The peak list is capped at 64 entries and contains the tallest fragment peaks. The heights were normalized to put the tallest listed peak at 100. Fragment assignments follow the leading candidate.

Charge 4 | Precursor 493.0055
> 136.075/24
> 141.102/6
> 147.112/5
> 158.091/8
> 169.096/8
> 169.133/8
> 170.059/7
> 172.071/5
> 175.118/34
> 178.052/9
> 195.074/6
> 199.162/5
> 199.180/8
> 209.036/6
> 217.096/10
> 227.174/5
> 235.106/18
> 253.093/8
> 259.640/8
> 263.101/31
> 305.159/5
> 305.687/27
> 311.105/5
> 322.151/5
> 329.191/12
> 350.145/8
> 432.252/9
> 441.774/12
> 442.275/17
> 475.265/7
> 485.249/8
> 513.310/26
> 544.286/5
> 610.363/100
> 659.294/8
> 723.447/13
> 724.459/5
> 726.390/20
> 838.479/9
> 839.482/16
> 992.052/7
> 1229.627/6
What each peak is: 175.118 -> y_1, 485.249 -> y_3, 726.390 -> y_6, 839.482 -> y_7, 169.096 -> b_2, 158.091 -> y_1-NH3, 305.159 -> y_2-NH3, 141.102 -> a_2, 350.145 -> int(PDH), 136.075 -> Imm-Y
Rank 1: APDHPVVNYHLGLAYFR, probable, 90%
Intensity explained: 25%
Cleavages seen: 5 of 16
Source protein: Uncharacterized protein (NITMOv2_4765, A0A0K2GJV5)
Location: 744-760
Organism: Nitrospira moscoviensis
Precursor neutral mass: 1967.993 Da
Another precursor seems to contribute: FDLPAIGPR, 2+, precursor 493.27. Ions: 263.101 -> b_2, 329.191 -> y_3, 442.275 -> y_4, 513.310 -> y_5, 610.363 -> y_6, 723.447 -> y_7, 838.479 -> y_8

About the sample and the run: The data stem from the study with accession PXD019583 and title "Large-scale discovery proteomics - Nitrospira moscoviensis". Species: Nitrospira moscoviensis. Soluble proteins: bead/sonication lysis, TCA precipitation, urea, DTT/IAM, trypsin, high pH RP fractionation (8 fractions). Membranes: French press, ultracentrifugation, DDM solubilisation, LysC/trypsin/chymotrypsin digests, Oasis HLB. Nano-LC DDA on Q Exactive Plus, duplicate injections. Sample details: run type: fraction series; strain: M-1; genome: NZ_CP011801.1; material: cells; medium: NOB mineral salts medium with nitrite; setting: membrane bioreactor, steady state; extract: soluble protein fraction, high pH reversed-phase fractionated; fraction: high pH fraction 6. Digestion of the proteins employed trypsin.